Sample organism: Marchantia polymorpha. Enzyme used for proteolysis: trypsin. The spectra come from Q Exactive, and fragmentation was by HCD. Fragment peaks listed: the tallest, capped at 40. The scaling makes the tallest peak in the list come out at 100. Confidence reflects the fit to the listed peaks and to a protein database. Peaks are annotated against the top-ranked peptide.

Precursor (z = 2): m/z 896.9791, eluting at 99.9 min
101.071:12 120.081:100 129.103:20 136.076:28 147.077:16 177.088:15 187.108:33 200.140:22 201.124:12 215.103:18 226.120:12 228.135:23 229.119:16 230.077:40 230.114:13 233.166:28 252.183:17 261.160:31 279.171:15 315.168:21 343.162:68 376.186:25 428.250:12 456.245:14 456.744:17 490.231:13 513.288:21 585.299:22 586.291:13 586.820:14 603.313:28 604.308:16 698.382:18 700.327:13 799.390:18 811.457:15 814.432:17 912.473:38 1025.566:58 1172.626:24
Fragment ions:
imm. Q: 101.071
imm. F: 120.081
a2+: 187.108
internal NI-CO: 200.140
internal ID-CO: 201.124
b2+: 215.103
internal NI: 228.135
internal ID: 229.119
internal DN: 230.077
y2-H2O+: 261.160
y2+: 279.171
internal QDV: 343.162
y3-NH3+: 376.186
internal QDVL: 456.245
b8++: 456.744
y4-H2O+: 490.231
b9++: 513.288
b5+: 585.299
b10++: 586.820
y5-H2O+: 603.313
y5-NH3+: 604.308
b6+: 700.327
b7+: 799.390
b14++: 814.432
b8+: 912.473
b9+: 1025.566
b10+: 1172.626
Match: DVNKQDVLLFIDNIF, 99%
Chemical formula: C83H129N19O25; Precursor error: +1.6 ppm; Bonds covered: 9 of 14; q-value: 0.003; Species: Marchantia polymorpha; Observed mass: 1791.944 Da; Specificity: one end was not made by the enzyme; Residues whose order the peaks leave open: D1-V2, N3-Q5, I11-N13